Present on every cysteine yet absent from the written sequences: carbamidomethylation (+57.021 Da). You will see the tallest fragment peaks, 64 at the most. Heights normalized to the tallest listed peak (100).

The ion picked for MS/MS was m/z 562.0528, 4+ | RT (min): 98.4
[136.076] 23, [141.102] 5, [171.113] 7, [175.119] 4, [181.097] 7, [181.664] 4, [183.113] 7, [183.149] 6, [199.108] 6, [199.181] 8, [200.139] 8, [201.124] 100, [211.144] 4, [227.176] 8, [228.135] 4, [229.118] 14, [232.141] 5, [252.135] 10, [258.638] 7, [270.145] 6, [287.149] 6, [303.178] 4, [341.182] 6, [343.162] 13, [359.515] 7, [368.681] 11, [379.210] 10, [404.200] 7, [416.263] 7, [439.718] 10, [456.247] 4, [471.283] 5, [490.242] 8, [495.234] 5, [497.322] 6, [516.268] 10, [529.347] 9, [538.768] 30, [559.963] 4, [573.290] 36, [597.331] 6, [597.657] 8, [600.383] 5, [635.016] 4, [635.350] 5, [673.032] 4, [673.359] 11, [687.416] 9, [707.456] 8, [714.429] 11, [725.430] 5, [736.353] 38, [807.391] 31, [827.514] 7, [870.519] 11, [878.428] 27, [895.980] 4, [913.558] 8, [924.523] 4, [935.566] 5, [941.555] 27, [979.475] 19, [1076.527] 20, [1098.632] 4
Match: DLNLLRPIYAPTAAYGHFGR [confident]
Mods: none | Precursor error: +0.8 ppm | Matched intensity: 77% | Bond coverage: 16 of 19 | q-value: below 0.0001 | Precursor neutral mass: 2244.182 Da
Annotated peaks: {"136.08": "imm. Y", "171.11": "int PT-CO", "175.12": "y1+", "181.10": "int PT-H2O", "183.15": "int PI-CO", "199.11": "int PT", "199.18": "int LL-CO", "200.14": "int LN-CO", "201.12": "a2+", "211.14": "int PI", "227.18": "int LL", "228.14": "int LN", "229.12": "b2+", "232.14": "y2+", "252.14": "int APT-H2O", "258.64": "y4++", "270.15": "int APT", "287.15": "y5++", "341.18": "int APTA", "343.16": "b3+", "359.52": "y10+++", "368.68": "y6++", "379.21": "y3+", "404.20": "y7++", "439.72": "y8++", "456.25": "b4+", "490.24": "y9++", "497.32": "int NLLR", "516.27": "y4+", "538.77": "y10++", "573.29": "y5+", "635.02": "y17+++", "635.35": "y17+++ M+1", "673.03": "y18+++", "725.43": "b6+", "736.35": "y6+", "807.39": "y7+", "878.43": "y8+", "935.57": "b8+", "979.48": "y9+", "1076.53": "y10+", "1098.63": "b9+"}

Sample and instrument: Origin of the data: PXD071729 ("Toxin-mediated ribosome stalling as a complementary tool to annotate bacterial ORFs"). The biological material was derived from Mycobacterium tuberculosis H37Rv. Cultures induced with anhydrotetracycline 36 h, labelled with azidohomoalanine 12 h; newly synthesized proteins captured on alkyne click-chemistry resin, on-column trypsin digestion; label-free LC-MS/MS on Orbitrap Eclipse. The digestion used trypsin. Measured on Orbitrap Eclipse.